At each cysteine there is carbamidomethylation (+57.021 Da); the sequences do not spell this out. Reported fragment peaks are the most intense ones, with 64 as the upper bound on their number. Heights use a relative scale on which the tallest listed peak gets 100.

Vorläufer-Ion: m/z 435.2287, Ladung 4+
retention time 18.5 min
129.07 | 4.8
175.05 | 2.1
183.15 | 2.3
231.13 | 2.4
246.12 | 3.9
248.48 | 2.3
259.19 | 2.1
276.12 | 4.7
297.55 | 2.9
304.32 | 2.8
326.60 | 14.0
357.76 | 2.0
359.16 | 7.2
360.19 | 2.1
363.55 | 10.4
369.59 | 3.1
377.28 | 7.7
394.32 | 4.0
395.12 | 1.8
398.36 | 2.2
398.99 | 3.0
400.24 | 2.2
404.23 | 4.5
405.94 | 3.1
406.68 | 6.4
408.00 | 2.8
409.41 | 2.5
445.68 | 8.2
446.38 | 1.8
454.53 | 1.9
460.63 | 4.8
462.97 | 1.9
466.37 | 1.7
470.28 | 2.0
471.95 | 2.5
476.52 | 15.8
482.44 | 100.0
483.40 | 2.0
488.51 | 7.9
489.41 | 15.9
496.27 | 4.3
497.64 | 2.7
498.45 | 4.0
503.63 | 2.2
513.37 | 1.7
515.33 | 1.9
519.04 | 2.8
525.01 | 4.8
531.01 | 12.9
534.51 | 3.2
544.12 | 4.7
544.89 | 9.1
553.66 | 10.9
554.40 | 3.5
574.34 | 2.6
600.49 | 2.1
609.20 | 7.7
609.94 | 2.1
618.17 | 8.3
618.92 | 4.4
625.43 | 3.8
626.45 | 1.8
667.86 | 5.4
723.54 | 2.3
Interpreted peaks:
482.44 y12-H2O 3+
489.41 y8 2+
326.60 y8 3+
531.01 y13 3+
553.66 y9 2+
544.89 y9-H2O 2+
618.17 y10 2+
445.68 y7 2+ or y11 3+
359.16 y3
667.86 y11 2+
276.12 b2
404.23 b3
496.27 y4
246.12 y2
625.43 y5
175.05 y1
360.19 y3 iso1
626.45 y5 iso1
ID: FKQVEESHKQ(+0.98)HLAR, probability 98%
Calculated mass: 1736.8958 Da
Precursor mass error: -5.8 ppm
Share of listed intensity explained: 57%
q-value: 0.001
Measured neutral mass: 1736.886 Da

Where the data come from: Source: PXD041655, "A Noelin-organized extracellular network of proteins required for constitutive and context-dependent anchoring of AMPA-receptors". The study's record names Mus musculus and Rattus norvegicus. The protein sample was treated with trypsin for digestion. Fragmentation mode: CID. Fragment tolerance: 0.5 m/z.